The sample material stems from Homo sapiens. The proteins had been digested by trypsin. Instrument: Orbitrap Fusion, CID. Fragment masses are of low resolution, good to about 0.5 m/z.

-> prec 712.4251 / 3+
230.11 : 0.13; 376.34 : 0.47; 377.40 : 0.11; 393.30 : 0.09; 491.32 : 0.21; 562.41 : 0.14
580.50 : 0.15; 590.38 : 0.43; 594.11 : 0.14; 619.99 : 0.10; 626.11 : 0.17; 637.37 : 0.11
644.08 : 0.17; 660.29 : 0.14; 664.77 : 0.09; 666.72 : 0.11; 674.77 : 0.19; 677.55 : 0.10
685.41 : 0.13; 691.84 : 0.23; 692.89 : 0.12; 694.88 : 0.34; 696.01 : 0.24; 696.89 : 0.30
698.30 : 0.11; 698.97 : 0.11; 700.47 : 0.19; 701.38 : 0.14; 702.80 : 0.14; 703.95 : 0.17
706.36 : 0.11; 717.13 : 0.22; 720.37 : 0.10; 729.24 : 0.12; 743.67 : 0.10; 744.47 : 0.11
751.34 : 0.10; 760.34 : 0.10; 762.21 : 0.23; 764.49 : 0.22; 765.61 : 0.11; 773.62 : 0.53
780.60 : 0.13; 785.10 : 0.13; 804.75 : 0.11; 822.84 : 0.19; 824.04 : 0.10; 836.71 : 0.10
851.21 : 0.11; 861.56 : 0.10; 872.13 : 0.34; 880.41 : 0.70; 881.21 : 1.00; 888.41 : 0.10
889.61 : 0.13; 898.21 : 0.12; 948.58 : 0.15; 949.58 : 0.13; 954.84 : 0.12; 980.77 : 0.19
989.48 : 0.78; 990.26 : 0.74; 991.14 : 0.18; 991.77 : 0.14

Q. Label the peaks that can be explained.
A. y1 +K[TMT6plex] 376.34, y2 +D 491.32, y3 +V 590.38, y6 +GTI 861.56, y7 +S 948.58, y13^2+ 836.71, y14^2+ +A 872.13, b1 +[TMT6plex]-Y 393.30, b10^2+ 666.72, b11^2+ +T 717.13, b12^2+ +I 773.62, b14^2+ +VD 880.41, y1 isotope 377.40

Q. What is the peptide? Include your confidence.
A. {"[TMT6plex]-YAPRPIFISGTIVDK[TMT6plex]": 0.99}

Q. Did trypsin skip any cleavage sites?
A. None were missed.

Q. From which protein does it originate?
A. Methionine synthase (MTR, Q99707), residues 217 to 231.

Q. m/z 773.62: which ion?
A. m/z 773.62 represents b12^2+, namely the first 12 residues (YAPRPIFISGTI), charge 2+.